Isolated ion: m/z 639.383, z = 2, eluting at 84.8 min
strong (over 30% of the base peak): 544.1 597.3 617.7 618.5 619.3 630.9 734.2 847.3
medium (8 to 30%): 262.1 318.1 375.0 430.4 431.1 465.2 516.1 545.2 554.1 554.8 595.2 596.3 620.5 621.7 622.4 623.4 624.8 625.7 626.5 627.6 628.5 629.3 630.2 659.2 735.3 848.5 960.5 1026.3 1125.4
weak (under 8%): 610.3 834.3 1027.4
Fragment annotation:
| m/z | ion |
|---|---|
| 318.1 | b3 |
| 431.1 | b4 |
| 516.1 | a5 |
| 544.1 | b5 |
| 545.2 | b5 isotope |
| 554.1 | y10 2+ |
| 630.2 | parent-H2O 2+ |
| 659.2 | b6 |
| 734.2 | y7 |
| 735.3 | y7 isotope |
| 847.3 | y8 |
| 848.5 | y8 isotope |
| 960.5 | y9 |
| 1026.3 | b10 |
| 1027.4 | b10 isotope |
| 1125.4 | b11 |
Interpretation: GLFIIDPNGVVK(+6)
Certainty: 99%
Modifications: a heavy SILAC label on K12
Chemical formula: C54[13C]6H98N14O16
Calculated mass: 1276.7487 Da
Explained intensity: 44%
Observed mass: 1276.751 Da

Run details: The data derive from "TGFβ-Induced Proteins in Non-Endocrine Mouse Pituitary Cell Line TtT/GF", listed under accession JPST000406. Biological source: Mus musculus. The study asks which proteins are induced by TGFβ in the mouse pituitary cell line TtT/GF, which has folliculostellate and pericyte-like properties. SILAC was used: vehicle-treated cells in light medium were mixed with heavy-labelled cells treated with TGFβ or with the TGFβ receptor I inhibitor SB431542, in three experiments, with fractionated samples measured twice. Recorded for this sample: strain: TtT/GF; material: cultured cells; silac mix: vehicle (light) and TGFβ (heavy); fraction: fraction 13. Proteolysis: trypsin. Mass spectrometer: LTQ Orbitrap. Fragment tolerance: 0.5 m/z.